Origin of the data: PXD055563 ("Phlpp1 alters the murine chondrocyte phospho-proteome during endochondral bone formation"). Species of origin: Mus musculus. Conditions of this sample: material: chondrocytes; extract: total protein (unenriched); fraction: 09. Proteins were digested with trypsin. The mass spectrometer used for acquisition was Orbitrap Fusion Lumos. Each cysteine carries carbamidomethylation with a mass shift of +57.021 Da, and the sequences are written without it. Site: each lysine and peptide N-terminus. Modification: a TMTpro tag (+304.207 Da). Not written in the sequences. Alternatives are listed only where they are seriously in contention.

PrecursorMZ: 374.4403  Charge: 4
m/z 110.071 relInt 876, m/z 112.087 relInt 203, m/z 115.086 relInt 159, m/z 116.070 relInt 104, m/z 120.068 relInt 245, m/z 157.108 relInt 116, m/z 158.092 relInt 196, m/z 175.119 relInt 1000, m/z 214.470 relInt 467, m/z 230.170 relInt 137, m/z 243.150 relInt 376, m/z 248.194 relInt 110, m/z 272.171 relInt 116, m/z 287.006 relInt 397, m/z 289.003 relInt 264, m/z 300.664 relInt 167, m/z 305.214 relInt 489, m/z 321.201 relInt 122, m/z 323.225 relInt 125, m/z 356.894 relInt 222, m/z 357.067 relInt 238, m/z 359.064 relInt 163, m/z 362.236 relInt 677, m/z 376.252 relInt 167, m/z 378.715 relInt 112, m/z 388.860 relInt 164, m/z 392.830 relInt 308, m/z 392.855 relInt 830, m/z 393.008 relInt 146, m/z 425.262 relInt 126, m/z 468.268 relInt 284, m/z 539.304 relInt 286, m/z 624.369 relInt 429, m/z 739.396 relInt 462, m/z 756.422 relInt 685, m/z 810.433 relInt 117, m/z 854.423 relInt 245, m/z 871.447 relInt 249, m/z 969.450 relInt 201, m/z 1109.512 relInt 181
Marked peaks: R-NH3 immonium = 112.087, y(1)-H2O+ = 157.108, y(1)-NH3+ = 158.092, y(1)+ = 175.119, y(5)+++ = 214.470, y(4)++ = 243.150, intact tag = 305.214, y(5)++ = 321.201, b(1)+ = 362.236, y(6)++ = 378.715, y(4)-NH3+ = 468.268, y(5)-NH3+ = 624.369, y(6)-NH3+ = 739.396, y(6)+ = 756.422, y(7)-NH3+ = 854.423, y(7)+ = 871.447, y(8)-NH3+ = 969.450
Ranked matches: {"GM(ox)DDDRGPRR": "99%"}
Elemental formula: C52[13C]7H100N20[15N]2O21S
Calculated monoisotopic mass: 1493.7330 Da
Precursor mass error: -0.6 ppm
Intensity explained: 53%
Bonds covered: 6 of 9
From protein: Eukaryotic translation initiation factor 3 subunit A (Eif3a, P23116)
Taxon: Mus musculus
Precursor neutral mass: 1493.732 Da